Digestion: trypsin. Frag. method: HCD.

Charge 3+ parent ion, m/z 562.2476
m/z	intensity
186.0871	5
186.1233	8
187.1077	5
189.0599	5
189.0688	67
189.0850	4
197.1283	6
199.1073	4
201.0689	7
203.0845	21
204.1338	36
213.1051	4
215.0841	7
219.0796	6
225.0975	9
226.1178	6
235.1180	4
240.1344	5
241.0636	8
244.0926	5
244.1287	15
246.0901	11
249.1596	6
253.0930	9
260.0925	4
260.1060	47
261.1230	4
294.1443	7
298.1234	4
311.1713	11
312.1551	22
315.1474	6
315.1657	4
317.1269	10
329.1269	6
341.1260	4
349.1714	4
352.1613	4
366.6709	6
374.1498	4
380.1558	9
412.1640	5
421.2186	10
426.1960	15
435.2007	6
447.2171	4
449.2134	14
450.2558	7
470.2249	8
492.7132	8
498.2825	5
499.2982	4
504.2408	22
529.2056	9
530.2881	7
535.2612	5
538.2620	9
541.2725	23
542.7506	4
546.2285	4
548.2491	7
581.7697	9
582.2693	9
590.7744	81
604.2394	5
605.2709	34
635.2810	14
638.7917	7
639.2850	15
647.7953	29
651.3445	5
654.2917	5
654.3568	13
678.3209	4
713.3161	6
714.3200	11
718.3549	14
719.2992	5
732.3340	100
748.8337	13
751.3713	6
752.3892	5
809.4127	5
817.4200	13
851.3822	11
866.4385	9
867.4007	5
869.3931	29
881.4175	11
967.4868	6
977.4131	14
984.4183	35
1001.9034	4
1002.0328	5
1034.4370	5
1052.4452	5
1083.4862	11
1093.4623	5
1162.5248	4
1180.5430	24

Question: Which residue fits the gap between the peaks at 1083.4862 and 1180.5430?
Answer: Gap: 97.0568 | Match: proline (P) | Residue mass: 97.0528

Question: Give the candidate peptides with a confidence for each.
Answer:
1. GMAMNPVDHPMGGGEGK	firm, 99%

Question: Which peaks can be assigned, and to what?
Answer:
204.1338  y2
447.2171  y5
504.2408  y6
635.2810  y7
732.3340  y8
366.6709  y8++
869.3931  y9
435.2007  y9++
984.4183  y10
492.7132  y10++
1083.4862  y11
1180.5430  y12
590.7744  y12++
647.7953  y13++
713.3161  y14++
748.8337  y15++
189.0688  b2
260.1060  b3
186.1233  y2-H2O
187.1077  y2-NH3
315.1657  y3-H2O
714.3200  y8-H2O
851.3822  y9-H2O
426.1960  y9-H2O++
1162.5248  y12-H2O
581.7697  y12-H2O++
638.7917  y13-H2O++
639.2850  y13-NH3++
197.1283  internal PV
203.0845  internal MA
225.0975  internal DH-CO
235.1180  internal HP
244.0926  internal GGE
246.0901  internal MN
253.0930  internal DH
311.1713  internal NPV
312.1551  internal PVD
317.1269  internal AMN
352.1613  internal VDH
449.2134  internal PVDH
529.2056  internal PMGGGE
582.2693  y12-H2O++ isotope
Probable co-eluting peptide: SGVYLGPEM(+15.99)R, 2+, precursor 562.77. Ions: b3 244.1287, y4 548.2491, y5 605.2709, y6 718.3549, y7 881.4175